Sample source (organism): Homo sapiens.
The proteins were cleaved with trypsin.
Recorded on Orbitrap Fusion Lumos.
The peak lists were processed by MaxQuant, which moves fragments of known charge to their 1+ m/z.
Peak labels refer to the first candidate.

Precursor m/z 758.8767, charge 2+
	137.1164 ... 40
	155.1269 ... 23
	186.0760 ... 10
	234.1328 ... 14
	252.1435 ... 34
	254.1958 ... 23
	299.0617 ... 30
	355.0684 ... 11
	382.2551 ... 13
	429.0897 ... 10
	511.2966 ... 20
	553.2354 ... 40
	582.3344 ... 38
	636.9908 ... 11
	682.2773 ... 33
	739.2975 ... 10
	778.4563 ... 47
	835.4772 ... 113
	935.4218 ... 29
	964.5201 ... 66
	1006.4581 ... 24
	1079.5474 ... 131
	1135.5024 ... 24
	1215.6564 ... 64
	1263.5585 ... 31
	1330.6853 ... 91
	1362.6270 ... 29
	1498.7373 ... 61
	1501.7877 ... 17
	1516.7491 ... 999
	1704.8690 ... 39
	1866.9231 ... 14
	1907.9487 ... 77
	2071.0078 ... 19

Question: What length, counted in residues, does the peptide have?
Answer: Length: 14 residues.

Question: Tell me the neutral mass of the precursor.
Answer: 1515.739 Da, the result of (m/z minus 1.00728) times 2.

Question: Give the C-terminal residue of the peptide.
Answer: Lysine, symbol K.

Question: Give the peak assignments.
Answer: 155.1269 [y1 +K(+8)], 254.1958 [y2 +V], 382.2551 [y3 +Q], 511.2966 [y4 +E], 582.3344 [y5 +A], 778.4563 [y7 +PV], 835.4772 [y8 +G], 964.5201 [y9 +E], 1079.5474 [y10 +D], 1215.6564 [y11 +K(+8)], 1330.6853 [y12 +D], 553.2354 [b5], 682.2773 [b6 +E], 739.2975 [b7 +G], 935.4218 [b9 +PV], 1006.4581 [b10 +A], 1135.5024 [b11 +E], 1263.5585 [b12 +Q], 1362.6270 [b13 +V], 137.1164 [y1-H2O], 1516.7491 [p]

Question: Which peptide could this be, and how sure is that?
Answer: GEDK(+8)DEGPVAEQVK(+8)
Estimated probability: 0.99
Alternatives: -

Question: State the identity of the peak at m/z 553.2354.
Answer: m/z 553.2354 = b5; the first 5 residues (GEDKD), charge 1+.